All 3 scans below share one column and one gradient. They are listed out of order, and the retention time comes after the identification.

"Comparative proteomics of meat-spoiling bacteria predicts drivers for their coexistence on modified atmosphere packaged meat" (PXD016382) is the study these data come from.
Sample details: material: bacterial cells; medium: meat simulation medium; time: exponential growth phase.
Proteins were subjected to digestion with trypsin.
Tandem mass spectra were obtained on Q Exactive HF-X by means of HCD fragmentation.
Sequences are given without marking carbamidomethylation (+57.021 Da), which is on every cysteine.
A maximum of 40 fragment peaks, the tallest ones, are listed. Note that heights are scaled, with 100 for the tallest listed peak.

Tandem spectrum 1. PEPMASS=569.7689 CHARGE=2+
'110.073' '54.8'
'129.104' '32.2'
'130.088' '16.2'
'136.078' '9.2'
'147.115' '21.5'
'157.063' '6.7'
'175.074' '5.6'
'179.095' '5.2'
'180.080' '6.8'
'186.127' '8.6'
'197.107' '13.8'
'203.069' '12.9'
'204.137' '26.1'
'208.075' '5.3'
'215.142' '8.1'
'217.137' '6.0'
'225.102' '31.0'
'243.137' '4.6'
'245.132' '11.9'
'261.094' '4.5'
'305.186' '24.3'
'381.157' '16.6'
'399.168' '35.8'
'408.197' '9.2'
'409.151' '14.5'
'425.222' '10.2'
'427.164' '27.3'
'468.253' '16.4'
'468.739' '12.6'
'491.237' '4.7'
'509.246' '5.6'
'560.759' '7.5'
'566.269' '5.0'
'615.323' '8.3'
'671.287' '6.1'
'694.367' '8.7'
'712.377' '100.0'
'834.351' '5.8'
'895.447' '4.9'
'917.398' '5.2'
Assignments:
ion	m/z
y1	147.115
y2	204.137
y3	305.186
y4	468.253
y5	615.323
y6	712.377
y7++	425.222
y8++	468.739
b2	203.069
b4	427.164
b6	671.287
b7	834.351
y1-H2O	129.104
y1-NH3	130.088
y2-H2O	186.127
y6-H2O	694.367
b4-H2O	409.151
b8-H2O	917.398
a2	175.074
a4	399.168
int SH-CO	197.107
int PF-CO	217.137
int SH	225.102
int PF	245.132
int PFY	408.197
int PFYT	509.246
int PFYTG	566.269
immonium H	110.073
immonium Y	136.078
Candidates:
1) SDSHPFYTGK | 99%
Retention time: 37.8 min

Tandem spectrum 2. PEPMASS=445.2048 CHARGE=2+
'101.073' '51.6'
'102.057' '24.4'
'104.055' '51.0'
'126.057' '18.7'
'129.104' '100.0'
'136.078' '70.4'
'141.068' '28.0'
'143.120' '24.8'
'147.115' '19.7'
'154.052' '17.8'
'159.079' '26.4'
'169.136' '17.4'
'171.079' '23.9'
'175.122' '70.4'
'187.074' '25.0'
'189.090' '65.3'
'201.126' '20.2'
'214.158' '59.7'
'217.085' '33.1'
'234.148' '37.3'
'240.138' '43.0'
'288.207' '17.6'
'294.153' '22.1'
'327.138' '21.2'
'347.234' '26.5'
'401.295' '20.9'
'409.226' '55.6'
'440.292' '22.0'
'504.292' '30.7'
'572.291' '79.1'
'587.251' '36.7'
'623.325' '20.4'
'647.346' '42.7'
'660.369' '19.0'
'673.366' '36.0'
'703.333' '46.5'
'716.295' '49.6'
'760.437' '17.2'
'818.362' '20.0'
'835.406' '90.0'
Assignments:
ion	m/z
y1	175.122
y3	409.226
y4	572.291
y5	703.333
y6	818.362
b2	187.074
a2	159.079
immonium M	104.055
immonium Y	136.078
Candidates:
1) AN(deam)MYAYR | 99%
Retention time: 32.5 min

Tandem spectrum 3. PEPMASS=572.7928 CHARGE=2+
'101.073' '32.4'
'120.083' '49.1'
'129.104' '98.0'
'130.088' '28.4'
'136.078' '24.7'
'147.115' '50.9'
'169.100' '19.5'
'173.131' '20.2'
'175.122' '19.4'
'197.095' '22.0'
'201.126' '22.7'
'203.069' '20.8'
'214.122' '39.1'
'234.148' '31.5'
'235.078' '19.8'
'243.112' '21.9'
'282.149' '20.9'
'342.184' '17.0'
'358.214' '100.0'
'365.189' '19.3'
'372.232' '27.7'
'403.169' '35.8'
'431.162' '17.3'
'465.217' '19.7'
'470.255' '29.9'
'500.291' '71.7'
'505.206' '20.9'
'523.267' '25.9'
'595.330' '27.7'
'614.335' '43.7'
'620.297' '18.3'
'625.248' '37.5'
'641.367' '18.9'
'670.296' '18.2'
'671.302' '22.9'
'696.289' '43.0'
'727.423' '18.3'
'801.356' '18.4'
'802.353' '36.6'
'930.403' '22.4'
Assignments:
ion	m/z
y1	147.115
y5	500.291
y6	614.335
y7	727.423
b2	203.069
y1-H2O	129.104
y1-NH3	130.088
y2-NH3	201.126
int NLN	342.184
Candidates:
1) SDTNLNPANAK | 99%
Retention time: 28.1 min